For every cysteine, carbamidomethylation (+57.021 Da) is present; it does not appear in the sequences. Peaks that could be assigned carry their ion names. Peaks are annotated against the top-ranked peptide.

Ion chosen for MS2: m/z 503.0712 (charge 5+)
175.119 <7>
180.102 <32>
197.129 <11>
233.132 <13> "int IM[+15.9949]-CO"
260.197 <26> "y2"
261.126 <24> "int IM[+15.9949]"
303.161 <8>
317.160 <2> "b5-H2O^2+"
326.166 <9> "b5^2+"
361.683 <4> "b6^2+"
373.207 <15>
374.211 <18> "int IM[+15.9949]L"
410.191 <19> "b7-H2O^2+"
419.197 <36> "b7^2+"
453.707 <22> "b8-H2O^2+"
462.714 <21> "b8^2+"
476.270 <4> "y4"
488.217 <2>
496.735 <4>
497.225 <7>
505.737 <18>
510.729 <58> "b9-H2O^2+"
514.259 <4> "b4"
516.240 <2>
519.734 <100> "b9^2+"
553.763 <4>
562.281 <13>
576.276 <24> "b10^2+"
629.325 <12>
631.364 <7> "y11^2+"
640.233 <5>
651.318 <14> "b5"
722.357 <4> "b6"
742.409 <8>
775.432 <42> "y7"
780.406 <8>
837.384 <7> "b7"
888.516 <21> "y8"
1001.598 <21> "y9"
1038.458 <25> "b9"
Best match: ELRDHADSNIVIM[+15.9949]LIGNKTDLK
Match probability: 0.99
Formula: C107H183N31O36S | Theoretical neutral mass: 2510.3163 Da | Error: +1.3 ppm | Bonds covered: 13 of 21 | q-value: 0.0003 | Residues whose order the peaks leave open: E1-D4, I12-M13, G16-K18, T19-D20, L21-K22

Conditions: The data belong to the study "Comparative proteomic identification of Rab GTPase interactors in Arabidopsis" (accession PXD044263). The sample material stems from Arabidopsis thaliana. Sample details: strain: Col-0; material: roots; treatment: naphthyl acetic acid; dose: 5 µM; time: 3 days after treatment (17 days growth); medium: 0.3x Murashige and Skoog, 1% sucrose, liquid; extract: anti-GFP co-immunoprecipitation of crosslinked microsomes. The sample was digested using trypsin. For these measurements the instrument was Q Exactive.